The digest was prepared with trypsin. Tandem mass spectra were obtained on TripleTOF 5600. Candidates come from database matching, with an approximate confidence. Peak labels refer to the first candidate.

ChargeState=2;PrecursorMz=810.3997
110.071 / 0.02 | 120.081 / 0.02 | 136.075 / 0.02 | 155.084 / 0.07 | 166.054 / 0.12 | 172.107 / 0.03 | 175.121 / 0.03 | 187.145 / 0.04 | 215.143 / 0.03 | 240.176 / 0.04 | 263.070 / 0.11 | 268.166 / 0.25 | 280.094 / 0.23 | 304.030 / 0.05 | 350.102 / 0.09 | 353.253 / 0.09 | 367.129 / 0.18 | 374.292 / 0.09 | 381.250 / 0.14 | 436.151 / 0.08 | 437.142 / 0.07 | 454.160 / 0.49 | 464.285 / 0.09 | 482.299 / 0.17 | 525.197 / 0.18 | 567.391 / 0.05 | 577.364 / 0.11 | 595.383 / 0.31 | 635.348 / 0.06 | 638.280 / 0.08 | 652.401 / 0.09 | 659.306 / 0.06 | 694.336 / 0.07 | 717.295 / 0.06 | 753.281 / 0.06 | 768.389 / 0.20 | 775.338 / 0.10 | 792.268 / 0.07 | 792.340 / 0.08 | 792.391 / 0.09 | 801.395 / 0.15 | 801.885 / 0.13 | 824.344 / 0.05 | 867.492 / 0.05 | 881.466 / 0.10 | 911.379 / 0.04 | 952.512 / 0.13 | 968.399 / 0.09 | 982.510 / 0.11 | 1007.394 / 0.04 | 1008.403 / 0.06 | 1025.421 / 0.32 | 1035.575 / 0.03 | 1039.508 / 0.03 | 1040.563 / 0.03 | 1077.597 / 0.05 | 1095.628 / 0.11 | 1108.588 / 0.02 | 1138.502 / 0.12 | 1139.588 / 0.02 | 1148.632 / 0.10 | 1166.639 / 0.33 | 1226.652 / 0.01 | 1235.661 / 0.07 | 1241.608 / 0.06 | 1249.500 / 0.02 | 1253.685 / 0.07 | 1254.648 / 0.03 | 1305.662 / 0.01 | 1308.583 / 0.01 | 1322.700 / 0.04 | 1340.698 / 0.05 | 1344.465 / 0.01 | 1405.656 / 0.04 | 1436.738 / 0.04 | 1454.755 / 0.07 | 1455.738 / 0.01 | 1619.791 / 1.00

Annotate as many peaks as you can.
ion	m/z
y1	166.054
a2	187.145
b2	215.143
y2-NH3	263.070
internal LPG	268.166
y2	280.094
y3-NH3	350.102
y3	367.129
internal LPGL	381.250
y4-H2O	436.151
y4	454.160
b5-H2O	464.285
b5	482.299
y5	525.197
b6-H2O	577.364
b6	595.383
y6	638.280
b7	652.401
precursor-H2O 2+	801.395
precursor-NH3 2+	801.885
y8	824.344
b10	867.492
y9	911.379
y10	968.399
b11	982.510
y11-H2O	1007.394
y11-NH3	1008.403
y11	1025.421
b12-H2O	1077.597
y12	1138.502
b13-H2O	1148.632
b13	1166.639
b14-H2O	1235.661
b14	1253.685
b15-H2O	1322.700
b15	1340.698
y15	1405.656
b16-H2O	1436.738
b16	1454.755
precursor	1619.791

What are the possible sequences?
1. TLPGLIGGSADLASSNM(+15.99) (99%)

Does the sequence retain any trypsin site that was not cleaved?
Zero missed sites.

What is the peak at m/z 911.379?
The peak at m/z 911.379 is y9: the last 9 residues (SADLASSNM), charge 1+.